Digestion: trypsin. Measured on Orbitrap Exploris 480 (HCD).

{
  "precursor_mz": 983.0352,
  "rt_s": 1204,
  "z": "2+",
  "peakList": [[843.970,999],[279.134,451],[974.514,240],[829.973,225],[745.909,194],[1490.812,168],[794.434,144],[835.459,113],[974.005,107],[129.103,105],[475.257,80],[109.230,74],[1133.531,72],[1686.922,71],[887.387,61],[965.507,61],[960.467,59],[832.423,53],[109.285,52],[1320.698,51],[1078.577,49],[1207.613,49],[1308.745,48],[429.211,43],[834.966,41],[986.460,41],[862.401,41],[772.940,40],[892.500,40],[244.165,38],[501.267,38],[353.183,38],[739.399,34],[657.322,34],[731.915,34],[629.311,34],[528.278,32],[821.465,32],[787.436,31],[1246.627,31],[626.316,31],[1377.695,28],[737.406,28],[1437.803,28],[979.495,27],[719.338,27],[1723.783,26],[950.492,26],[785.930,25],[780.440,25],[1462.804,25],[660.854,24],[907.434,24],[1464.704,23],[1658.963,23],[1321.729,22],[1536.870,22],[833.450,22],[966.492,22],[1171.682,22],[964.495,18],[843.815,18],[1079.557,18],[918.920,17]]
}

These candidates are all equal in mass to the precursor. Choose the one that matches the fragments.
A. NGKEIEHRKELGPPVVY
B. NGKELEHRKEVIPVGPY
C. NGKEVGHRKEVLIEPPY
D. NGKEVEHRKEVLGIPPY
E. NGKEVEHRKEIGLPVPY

NGKEVEHRKEIGLPVPY, choice E. b and y ions matched in the spectrum: 5 for A, 10 for B, 9 for C, 15 for D and 21 for E.

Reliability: very high, 99%
Matched peaks: 279.13: y2+ | 475.26: y4+ | 1171.68: y10+ | 1308.75: y11+ | 1437.80: y12+ | 1536.87: y13+ | 833.45: y14++ | 429.21: b4+ | 528.28: b5+ | 657.32: b6+ | 950.49: b8+ | 1078.58: b9+ | 1207.61: b10+ | 1320.70: b11+ | 660.85: b11++ | 1490.81: b13+ | 745.91: b13++ | 794.43: b14++ | 1686.92: b15+ | 843.97: b15++ | 892.50: b16++ | 737.41: b13-NH3++ | 785.93: b14-NH3++ | 834.97: b15-H2O++ | 835.46: b15-NH3++ | 974.51: precursor-NH3++